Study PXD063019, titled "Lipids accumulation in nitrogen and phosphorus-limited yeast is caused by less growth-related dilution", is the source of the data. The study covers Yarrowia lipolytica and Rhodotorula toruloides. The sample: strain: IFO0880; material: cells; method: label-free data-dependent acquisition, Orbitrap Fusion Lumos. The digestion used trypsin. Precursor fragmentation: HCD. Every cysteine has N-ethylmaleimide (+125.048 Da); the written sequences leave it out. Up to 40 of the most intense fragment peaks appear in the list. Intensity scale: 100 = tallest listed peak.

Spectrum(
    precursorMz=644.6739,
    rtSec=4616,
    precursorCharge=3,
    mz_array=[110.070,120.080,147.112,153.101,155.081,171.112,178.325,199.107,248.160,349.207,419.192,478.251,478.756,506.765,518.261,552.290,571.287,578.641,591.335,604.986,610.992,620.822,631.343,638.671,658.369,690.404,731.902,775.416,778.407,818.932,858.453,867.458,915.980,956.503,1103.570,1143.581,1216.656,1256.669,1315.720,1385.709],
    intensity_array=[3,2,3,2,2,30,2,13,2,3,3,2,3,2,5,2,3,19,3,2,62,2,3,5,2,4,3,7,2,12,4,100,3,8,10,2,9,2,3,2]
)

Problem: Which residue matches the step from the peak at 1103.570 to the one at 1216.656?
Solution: The difference is 113.086, which corresponds to leucine or isoleucine (L/I), residue mass 113.084.

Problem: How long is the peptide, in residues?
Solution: The peptide is 17 residues long.

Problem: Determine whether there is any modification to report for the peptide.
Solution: No modification to report.

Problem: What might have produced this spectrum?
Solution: TPPSSFVIFHEVIETTK
Estimated confidence: 0.99

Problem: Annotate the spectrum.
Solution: 110.07 (immonium H), 120.08 (immonium F), 147.11 (y1), 171.11 (a2), 199.11 (b2), 248.16 (y2), 349.21 (y3), 419.19 (internal-PSSF), 478.25 (y4), 478.76 (y8^2), 518.26 (internal-PSSFV), 552.29 (y9^2), 578.64 (y15^3), 591.34 (y5), 610.99 (y16^3), 631.34 (internal-PSSFVI), 638.67 (precursor-H2O^3), 658.37 (y11^2), 690.40 (y6), 731.90 (y12^2), 775.42 (y13^2), 818.93 (y14^2), 858.45 (y15-H2O^2), 867.46 (y15^2), 915.98 (y16^2), 956.50 (y8), 1103.57 (y9), 1216.66 (y10), 1315.72 (y11)